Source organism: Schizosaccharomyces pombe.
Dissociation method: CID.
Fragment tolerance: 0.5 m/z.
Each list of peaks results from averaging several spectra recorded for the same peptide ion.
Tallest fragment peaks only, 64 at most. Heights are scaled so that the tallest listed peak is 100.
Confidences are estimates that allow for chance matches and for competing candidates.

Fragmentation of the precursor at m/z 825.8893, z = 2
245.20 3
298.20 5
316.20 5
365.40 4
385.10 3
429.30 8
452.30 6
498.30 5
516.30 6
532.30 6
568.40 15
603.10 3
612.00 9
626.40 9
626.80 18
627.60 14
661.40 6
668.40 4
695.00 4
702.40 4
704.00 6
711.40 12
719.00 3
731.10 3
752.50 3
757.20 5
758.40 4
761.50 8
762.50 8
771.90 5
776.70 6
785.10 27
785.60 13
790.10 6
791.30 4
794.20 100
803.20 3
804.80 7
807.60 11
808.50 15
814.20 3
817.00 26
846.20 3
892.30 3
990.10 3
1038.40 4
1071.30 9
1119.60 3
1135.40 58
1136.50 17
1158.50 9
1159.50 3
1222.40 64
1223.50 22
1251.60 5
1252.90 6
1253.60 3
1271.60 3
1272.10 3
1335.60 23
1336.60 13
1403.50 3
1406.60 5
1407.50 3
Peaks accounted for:
- 532.30: y5+
- 661.40: y6+
- 1038.40: y9+
- 1135.40: y10+
- 568.40: y10++
- 1222.40: y11+
- 612.00: y11++
- 1335.60: y12+
- 668.40: y12++
- 1406.60: y13+
- 752.50: y14++
- 316.20: b3+
- 429.30: b4+
- 516.30: b5+
- 1403.50: b13+
- 298.20: b3-H2O+
- 498.30: b5-H2O+
- 1158.50: b11-H2O+
- 817.00: precursor-H2O++
- 1136.50: y10+ 13C
- 1159.50: b11-H2O+ 13C
- 1223.50: y11+ 13C
- 1336.60: y12+ 13C
- 1407.50: y13+ 13C
Peptide candidates:
1. M[Oxidation]PALSPTM[Oxidation]EEGNITK (prob. 0.99)
Modifications: oxidation on M1 and oxidation on M8
Molecular formula: C68H115N17O26S2
Monoisotopic mass: 1649.7641 Da
Intensity explained: 47%
Bond coverage: 9 of 14
Source protein: Probable pyruvate dehydrogenase protein X component, mitochondrial (SPCC1259.09c, O94709)
Species: Schizosaccharomyces pombe